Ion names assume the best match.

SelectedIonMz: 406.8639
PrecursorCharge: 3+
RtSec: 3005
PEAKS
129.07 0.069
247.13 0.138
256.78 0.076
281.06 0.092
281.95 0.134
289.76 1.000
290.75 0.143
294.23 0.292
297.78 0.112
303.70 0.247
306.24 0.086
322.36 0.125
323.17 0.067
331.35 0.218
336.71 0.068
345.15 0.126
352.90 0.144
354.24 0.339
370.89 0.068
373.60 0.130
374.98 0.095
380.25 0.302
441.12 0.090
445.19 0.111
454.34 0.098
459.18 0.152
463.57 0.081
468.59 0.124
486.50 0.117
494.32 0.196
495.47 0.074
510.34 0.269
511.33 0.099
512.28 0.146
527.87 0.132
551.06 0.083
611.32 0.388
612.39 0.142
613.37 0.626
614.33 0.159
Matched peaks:
294.23,y2
512.28,y3
256.78,y3++
613.37,y4
459.18,b4
303.70,b5++
354.24,b6++
463.57,b7++
129.07,y1-H2O
494.32,y3-H2O
454.34,b7-H2O++
527.87,b8-H2O++
614.33,y4 M+1
Proposed peptide: TKNDFTW(diox)FK
Assignment confidence: fairly high, 90%
Formula: C57H79N13O17; Monoisotopic mass: 1217.5717 Da; Explained intensity: 37%; Bond coverage: 4 of 8; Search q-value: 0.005; Protein: Complement factor H (CFH, P08603); Position in protein: 519-527; Protein's organism: Homo sapiens; Order not fixed by the main ion series: T1-D4, F8-K9

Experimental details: The sample was taken from Homo sapiens. Plasma proteomics of human participants challenged with wild-type toxigenic or toxin-negative Salmonella Typhi, compared with uninfected baseline samples. The study asks which host proteins are released in response to typhoid toxin during bacteraemia. Sample conditions: material: blood plasma, immunodepleted of 14 abundant proteins. enzyme=trypsin. The peptide ions were fragmented by CID; the mass spectrometer was LTQ Orbitrap Elite. Fragment tolerance: 0.5 m/z.